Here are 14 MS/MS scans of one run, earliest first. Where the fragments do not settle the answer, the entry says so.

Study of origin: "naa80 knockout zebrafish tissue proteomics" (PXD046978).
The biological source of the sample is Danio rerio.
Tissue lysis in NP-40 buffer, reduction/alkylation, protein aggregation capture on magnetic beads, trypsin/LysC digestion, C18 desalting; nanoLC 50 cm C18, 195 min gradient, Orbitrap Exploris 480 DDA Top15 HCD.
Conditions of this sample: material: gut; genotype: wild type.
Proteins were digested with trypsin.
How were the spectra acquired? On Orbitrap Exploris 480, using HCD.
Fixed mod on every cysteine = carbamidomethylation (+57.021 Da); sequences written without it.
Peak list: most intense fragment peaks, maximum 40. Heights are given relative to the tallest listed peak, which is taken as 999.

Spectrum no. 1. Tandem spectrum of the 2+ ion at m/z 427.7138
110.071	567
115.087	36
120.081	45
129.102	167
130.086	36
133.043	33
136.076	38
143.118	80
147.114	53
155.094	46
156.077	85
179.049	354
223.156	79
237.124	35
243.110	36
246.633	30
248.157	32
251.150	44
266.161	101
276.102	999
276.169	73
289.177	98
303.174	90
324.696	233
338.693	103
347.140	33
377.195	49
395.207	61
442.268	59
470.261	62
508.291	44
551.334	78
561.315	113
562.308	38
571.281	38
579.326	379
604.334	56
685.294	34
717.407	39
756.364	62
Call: HKELAPC
Est. probability: 0.95
Modified residues: only the fixed ones
Formula: C36H59N11O11S
Calculated mass: 853.4116 Da
Precursor mass error: +1.7 ppm
Protein match: Small ribosomal subunit protein eS19 (rps19, A0A0R4IJ49)
Organism: Danio rerio
Termini: one end was not made by the enzyme
Order not fixed by the main ion series: H1-K2
Peaks accounted for:
| m/z | ion |
|---|---|
| 276.102 | y2 |
| 110.071 | imm. H |
| 579.326 | b5 |
| 179.049 | y1 |
| 561.315 | b5-H2O |
| 338.693 | b6++ |
| 266.161 | b2 |
| 551.334 | a5 |
| 395.207 | b3 |
| 442.268 | int. KELA |
| 377.195 | b3-H2O |
| 508.291 | b4 |
| 133.043 | imm. C(cam) |
| 347.140 | y3 |

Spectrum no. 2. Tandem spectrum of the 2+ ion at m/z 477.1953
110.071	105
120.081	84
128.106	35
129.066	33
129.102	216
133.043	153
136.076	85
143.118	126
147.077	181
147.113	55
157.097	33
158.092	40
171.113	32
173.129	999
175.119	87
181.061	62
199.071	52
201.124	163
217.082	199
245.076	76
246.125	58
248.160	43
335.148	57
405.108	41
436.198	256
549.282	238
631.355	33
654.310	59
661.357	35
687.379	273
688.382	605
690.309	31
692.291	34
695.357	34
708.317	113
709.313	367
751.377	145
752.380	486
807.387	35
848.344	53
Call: DECLTCR
Est. probability: 0.99
Modified residues: only the fixed ones
Formula: C35H60N12O15S2
Calculated mass: 952.3743 Da
Precursor mass error: +1.9 ppm
Protein match: Sarcosine dehydrogenase, mitochondrial isoform X1 (sardh, A0AC58GJ37)
Organism: Danio rerio
Order not fixed by the main ion series: D1-E2
Peaks accounted for:
| m/z | ion |
|---|---|
| 709.313 | y5 |
| 436.198 | y3 |
| 549.282 | y4 |
| 217.082 | a2 |
| 133.043 | imm. C(cam) |
| 175.119 | y1 |
| 245.076 | b2 |
| 335.148 | y2 |
| 405.108 | b3 |
| 158.092 | y1-NH3 |
| 692.291 | y5-NH3 |

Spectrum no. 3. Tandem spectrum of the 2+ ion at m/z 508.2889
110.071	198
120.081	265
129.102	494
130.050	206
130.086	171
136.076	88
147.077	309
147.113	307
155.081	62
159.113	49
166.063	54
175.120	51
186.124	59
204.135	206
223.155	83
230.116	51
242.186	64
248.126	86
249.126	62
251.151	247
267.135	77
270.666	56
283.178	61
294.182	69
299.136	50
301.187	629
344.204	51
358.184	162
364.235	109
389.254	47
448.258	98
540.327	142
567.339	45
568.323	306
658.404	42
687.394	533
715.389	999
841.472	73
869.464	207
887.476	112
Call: SNRPIFPGK
Est. probability: 0.99
Modified residues: none
Formula: C46H74N14O12
Calculated mass: 1014.5611 Da
Precursor mass error: +2.1 ppm
Termini: one end was not made by the enzyme
Order not fixed by the main ion series: S1-R3, P4-I5
Peaks accounted for:
| m/z | ion |
|---|---|
| 715.389 | b6 |
| 301.187 | y3 |
| 687.394 | a6 |
| 129.102 | y1-H2O |
| 147.113 | y1 |
| 568.323 | b5 |
| 120.081 | imm. F |
| 869.464 | b8 |
| 204.135 | y2 |
| 130.086 | y1-NH3 |
| 358.184 | b3 |
| 540.327 | a5 |
| 448.258 | y4 |
| 841.472 | a8 |
| 155.081 | int. PG |
| 283.178 | y3-H2O |
| 186.124 | y2-H2O |

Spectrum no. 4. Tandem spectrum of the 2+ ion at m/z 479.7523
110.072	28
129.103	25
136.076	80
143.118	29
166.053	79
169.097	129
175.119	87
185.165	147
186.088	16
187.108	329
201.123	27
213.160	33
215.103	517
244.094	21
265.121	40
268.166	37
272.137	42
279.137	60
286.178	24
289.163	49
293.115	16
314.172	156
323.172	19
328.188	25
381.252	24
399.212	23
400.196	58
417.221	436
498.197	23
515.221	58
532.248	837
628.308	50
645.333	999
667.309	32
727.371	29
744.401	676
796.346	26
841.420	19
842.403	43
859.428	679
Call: VDVIDQNR
Est. probability: 0.99
Modified residues: none
Formula: C39H67N13O15
Calculated mass: 957.4880 Da
Precursor mass error: +2.2 ppm
Protein match: Large ribosomal subunit protein eL14 (rpl14, Q6DRN7)
Organism: Danio rerio
Termini: one end was not made by the enzyme
Order not fixed by the main ion series: none
Peaks accounted for:
| m/z | ion |
|---|---|
| 645.333 | y5 |
| 532.248 | y4 |
| 859.428 | y7 |
| 744.401 | y6 |
| 215.103 | b2 |
| 417.221 | y3 |
| 187.108 | a2 |
| 314.172 | b3 |
| 185.165 | int. VI-CO |
| 175.119 | y1 |
| 515.221 | y4-NH3 |
| 400.196 | y3-NH3 |
| 628.308 | y5-NH3 |
| 289.163 | y2 |
| 842.403 | y7-NH3 |
| 272.137 | y2-NH3 |
| 213.160 | int. VI |
| 727.371 | y6-NH3 |
| 328.188 | int. DVI |
| 286.178 | a3 |
| 399.212 | y3-H2O |
| 244.094 | int. DQ |
| 841.420 | y7-H2O |
| 323.172 | y5++ |

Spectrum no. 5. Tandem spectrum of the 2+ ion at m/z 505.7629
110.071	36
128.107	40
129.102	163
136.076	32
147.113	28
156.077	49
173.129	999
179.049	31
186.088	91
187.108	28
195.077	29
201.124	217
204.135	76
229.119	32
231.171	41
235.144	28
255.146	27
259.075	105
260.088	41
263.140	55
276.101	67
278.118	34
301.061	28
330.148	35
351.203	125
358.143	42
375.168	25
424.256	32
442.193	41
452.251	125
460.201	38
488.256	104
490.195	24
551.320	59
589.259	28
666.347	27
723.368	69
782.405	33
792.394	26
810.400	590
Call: TVSGDVTFGK
Est. probability: 0.99
Modified residues: none
Formula: C44H71N11O16
Calculated mass: 1009.5080 Da
Precursor mass error: +3.2 ppm
Termini: one end was not made by the enzyme
Order not fixed by the main ion series: T1-V2
Peaks accounted for:
| m/z | ion |
|---|---|
| 173.129 | a2 |
| 810.400 | y8 |
| 201.124 | b2 |
| 129.102 | y1-H2O |
| 351.203 | y3 |
| 452.251 | y4 |
| 204.135 | y2 |
| 723.368 | y7 |
| 551.320 | y5 |
| 260.088 | int. SGD |
| 442.193 | b5-H2O |
| 460.201 | b5 |
| 187.108 | y2-NH3 |
| 147.113 | y1 |
| 666.347 | y6 |
| 792.394 | y8-H2O |

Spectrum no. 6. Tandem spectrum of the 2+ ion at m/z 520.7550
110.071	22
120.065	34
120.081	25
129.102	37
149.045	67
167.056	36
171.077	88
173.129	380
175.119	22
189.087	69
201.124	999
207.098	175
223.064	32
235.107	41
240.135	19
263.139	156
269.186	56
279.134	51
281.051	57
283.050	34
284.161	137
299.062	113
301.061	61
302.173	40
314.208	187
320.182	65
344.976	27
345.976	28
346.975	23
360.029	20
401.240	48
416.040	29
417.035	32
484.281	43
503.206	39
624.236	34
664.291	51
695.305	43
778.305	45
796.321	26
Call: HDADGQATLL
Est. probability: 0.55
Peaks accounted for:
| m/z | ion |
|---|---|
| 778.305 | b8-H2O |
| 624.236 | b6 |
| 796.321 | b8 |
| 110.071 | imm. H |

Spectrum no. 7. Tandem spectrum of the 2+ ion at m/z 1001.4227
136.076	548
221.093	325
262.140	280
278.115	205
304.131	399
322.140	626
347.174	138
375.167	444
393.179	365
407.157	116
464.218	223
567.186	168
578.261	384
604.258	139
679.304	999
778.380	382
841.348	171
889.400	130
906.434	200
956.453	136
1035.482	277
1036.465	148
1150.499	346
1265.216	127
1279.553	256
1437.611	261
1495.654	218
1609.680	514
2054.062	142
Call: YGTAN[Deamidated]GGTEDEQVTNAMDK
Est. probability: 0.90
Modified residues: deamidation on N5
Formula: C80H124N22O36S
Calculated mass: 2000.8269 Da
Precursor mass error: +2.0 ppm
Protein match: Transaldolase (taldo1, Q6P6Y0)
Organism: Danio rerio
Order not fixed by the main ion series: Y1-G2, N5-G6, G7-T8, D18-K19
Peaks accounted for:
| m/z | ion |
|---|---|
| 679.304 | y6 |
| 322.140 | b3 |
| 136.076 | imm. Y |
| 1609.680 | b16 |
| 375.167 | b4-H2O |
| 304.131 | b3-H2O |
| 578.261 | y5 |
| 778.380 | y7 |
| 393.179 | b4 |
| 1150.499 | y10 |
| 221.093 | b2 |
| 262.140 | y2 |
| 1035.482 | y9 |
| 1437.611 | y13 |
| 1279.553 | y11 |
| 464.218 | y4 |
| 906.434 | y8 |
| 889.400 | y8-NH3 |

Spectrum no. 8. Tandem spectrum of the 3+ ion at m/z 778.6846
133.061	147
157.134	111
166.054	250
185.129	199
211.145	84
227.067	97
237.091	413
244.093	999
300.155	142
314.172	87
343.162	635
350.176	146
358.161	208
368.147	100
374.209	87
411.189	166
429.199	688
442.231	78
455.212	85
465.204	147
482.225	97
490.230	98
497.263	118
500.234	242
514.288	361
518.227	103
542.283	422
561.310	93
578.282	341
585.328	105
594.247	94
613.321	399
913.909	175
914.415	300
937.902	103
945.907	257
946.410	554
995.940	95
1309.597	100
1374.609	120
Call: DQVVPGSEFPLHQENSNM[Oxidation]CK selected as M+2
Est. probability: 0.40
Other possibilities: DQVVPGSEFPLHQEN[Deamidated]SNM[Oxidation]CK selected as M+1 (0.05); DQVVPGSEFPLHQENSN[Deamidated]M[Oxidation]CK selected as M+1 (0.05)
Peaks accounted for, assuming the first:
| m/z | ion |
|---|---|
| 244.093 | b2 |
| 343.162 | b3 |
| 946.410 | y16++ isotope |
| 578.282 | b6-H2O |
| 914.415 | y16-CH4SO++ isotope |
| 945.907 | y16++ |
| 913.909 | y16-CH4SO++ |
| 518.227 | int. PGSEF |
| 1309.597 | y11-CH4SO |
| 227.067 | b2-NH3 |
| 442.231 | b4 |

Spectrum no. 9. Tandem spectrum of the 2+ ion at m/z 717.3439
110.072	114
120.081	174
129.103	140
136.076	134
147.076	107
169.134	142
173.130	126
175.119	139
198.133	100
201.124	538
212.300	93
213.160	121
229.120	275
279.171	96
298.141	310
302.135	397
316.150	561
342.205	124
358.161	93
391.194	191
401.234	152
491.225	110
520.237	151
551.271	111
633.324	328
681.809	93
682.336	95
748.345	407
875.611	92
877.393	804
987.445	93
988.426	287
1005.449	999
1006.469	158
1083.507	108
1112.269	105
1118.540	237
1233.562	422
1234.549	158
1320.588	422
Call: ISDLQEDLESER
Est. probability: 0.99
Modified residues: none
Formula: C58H96N16O26
Calculated mass: 1432.6682 Da
Precursor mass error: +3.5 ppm
Protein match: Myosin-11a isoform X1 (myh11a, A0A8M9QFE6)
Organism: Danio rerio
Termini: one end was not made by the enzyme
Order not fixed by the main ion series: S10-E11
Peaks accounted for:
| m/z | ion |
|---|---|
| 1005.449 | y8 |
| 877.393 | y7 |
| 316.150 | b3 |
| 201.124 | b2 |
| 1233.562 | y10 |
| 1320.588 | y11 |
| 748.345 | y6 |
| 633.324 | y5 |
| 298.141 | b3-H2O |
| 988.426 | y8-NH3 |
| 229.120 | int. DL |
| 1118.540 | y9 |
| 391.194 | y3 |
| 520.237 | y4 |
| 175.119 | y1 |
| 173.130 | a2 |
| 987.445 | y8-H2O |
| 358.161 | int. EDL |

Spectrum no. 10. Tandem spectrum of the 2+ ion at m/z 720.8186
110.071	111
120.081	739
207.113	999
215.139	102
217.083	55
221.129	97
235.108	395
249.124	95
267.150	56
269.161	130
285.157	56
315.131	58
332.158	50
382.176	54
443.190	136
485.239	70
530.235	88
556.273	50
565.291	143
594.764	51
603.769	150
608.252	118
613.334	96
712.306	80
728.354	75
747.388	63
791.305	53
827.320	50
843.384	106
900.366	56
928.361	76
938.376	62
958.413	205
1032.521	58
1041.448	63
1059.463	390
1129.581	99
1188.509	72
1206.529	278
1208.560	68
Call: SFFTDDDKTDHL
Est. probability: 0.99
Modified residues: none
Formula: C63H89N15O24
Calculated mass: 1439.6205 Da
Precursor mass error: +1.5 ppm
Protein match: Rho GDP dissociation inhibitor (GDI) gamma (arhgdig, Q7SZQ6)
Organism: Danio rerio
Termini: one end was not made by the enzyme
Order not fixed by the main ion series: S1-F2, T9-D10, H11-L12
Peaks accounted for:
| m/z | ion |
|---|---|
| 207.113 | a2 |
| 120.081 | imm. F |
| 235.108 | b2 |
| 1059.463 | y9 |
| 1206.529 | y10 |
| 958.413 | y8 |
| 603.769 | y10++ |
| 269.161 | y2 |
| 110.071 | imm. H |
| 843.384 | y7 |
| 221.129 | int. FT-CO |
| 613.334 | y5 |
| 249.124 | int. FT |
| 530.235 | y9++ |
| 712.306 | parent-NH3++ |
| 728.354 | y6 |
| 1188.509 | y10-H2O |
| 485.239 | y4 |
| 1041.448 | y9-H2O |
| 217.083 | int. TD |
| 382.176 | b3 |
| 594.764 | y10-H2O++ |

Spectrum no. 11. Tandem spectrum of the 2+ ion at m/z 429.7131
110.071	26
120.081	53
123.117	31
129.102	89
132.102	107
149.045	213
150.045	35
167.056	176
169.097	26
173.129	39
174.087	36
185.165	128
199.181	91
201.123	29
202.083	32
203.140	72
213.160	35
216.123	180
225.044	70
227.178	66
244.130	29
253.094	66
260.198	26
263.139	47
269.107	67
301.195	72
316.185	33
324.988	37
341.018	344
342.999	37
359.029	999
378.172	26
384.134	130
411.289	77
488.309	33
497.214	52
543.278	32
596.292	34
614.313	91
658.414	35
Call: VIMHDPF
Est. probability: 0.30
Peaks accounted for:
| m/z | ion |
|---|---|
| 185.165 | a2 |
| 120.081 | imm. F |
| 497.214 | y4-H2O |
| 263.139 | y2 |
| 213.160 | b2 |
| 596.292 | b5 |
| 110.071 | imm. H |
| 378.172 | y3 |

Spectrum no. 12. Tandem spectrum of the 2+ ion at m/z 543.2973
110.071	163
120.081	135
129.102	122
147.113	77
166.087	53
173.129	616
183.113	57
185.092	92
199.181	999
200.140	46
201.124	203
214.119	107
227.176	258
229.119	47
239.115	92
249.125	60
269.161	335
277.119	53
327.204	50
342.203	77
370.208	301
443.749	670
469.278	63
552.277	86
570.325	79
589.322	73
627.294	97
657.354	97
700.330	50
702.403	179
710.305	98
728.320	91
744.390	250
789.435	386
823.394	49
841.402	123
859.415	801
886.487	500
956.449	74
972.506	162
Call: LLDSSTVTHL
Est. probability: 0.99
Modified residues: none
Formula: C47H80N12O17
Calculated mass: 1084.5764 Da
Precursor mass error: +3.3 ppm
Termini: one end was not made by the enzyme
Order not fixed by the main ion series: H9-L10
Peaks accounted for:
| m/z | ion |
|---|---|
| 199.181 | a2 |
| 859.415 | y8 |
| 173.129 | int. TV-CO |
| 269.161 | y2 |
| 370.208 | y3 |
| 227.176 | b2 |
| 744.390 | y7 |
| 201.124 | int. TV |
| 110.071 | imm. H |
| 972.506 | y9 |
| 841.402 | y8-H2O |
| 657.354 | y6 |
| 239.115 | int. TH |
| 570.325 | y5 |
| 342.203 | b3 |
| 469.278 | y4 |
| 183.113 | int. TV-H2O |
| 229.119 | int. LD |

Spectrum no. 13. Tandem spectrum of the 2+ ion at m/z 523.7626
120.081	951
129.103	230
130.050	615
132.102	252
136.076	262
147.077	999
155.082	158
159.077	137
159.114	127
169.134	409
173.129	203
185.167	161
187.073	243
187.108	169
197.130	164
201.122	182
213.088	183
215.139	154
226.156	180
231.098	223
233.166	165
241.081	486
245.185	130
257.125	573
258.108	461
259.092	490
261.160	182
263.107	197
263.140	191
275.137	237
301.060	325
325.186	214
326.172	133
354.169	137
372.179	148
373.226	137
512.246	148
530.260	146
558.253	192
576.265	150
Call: EEIFGPVQQ
Est. probability: 0.99
Modified residues: none
Formula: C47H71N11O16
Calculated mass: 1045.5080 Da
Precursor mass error: +2.5 ppm
Protein match: Retinal dehydrogenase 2 (aldh1a2, Q90XS8)
Organism: Danio rerio
Termini: one end was not made by the enzyme
Order not fixed by the main ion series: F4-G5, P6-V7
Peaks accounted for:
| m/z | ion |
|---|---|
| 147.077 | y1 |
| 120.081 | imm. F |
| 130.050 | y1-NH3 |
| 257.125 | y2-H2O |
| 259.092 | b2 |
| 241.081 | b2-H2O |
| 258.108 | y2-NH3 |
| 169.134 | int. PV-CO |
| 275.137 | y2 |
| 231.098 | a2 |
| 325.186 | int. PVQ |
| 558.253 | b5-H2O |
| 261.160 | int. IF |
| 233.166 | int. IF-CO |
| 197.130 | int. PV |
| 155.082 | int. GP |
| 576.265 | b5 |
| 372.179 | b3 |
| 354.169 | b3-H2O |

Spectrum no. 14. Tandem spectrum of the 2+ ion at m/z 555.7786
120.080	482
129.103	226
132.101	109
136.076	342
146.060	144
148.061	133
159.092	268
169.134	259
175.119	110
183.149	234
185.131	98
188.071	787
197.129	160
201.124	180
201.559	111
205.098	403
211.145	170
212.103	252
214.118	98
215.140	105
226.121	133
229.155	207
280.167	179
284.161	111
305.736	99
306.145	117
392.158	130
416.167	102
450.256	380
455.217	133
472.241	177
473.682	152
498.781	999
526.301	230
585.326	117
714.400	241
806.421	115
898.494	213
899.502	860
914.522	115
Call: KLDDLYGTW
Est. probability: 0.85
Modified residues: none
Formula: C52H75N11O16
Calculated mass: 1109.5393 Da
Precursor mass error: +3.0 ppm
Protein match: Ribosomal protein L4 (rpl4, Q7ZW95)
Organism: Danio rerio
Termini: one end was not made by the enzyme
Order not fixed by the main ion series: K1-D4, Y6-G7
Peaks accounted for:
| m/z | ion |
|---|---|
| 205.098 | y1 |
| 136.076 | imm. Y |
| 159.092 | imm. W |
| 472.241 | b4 |
| 455.217 | b4-NH3 |
| 306.145 | y2 |
| 585.326 | b5 |
| 284.161 | b5-H2O++ |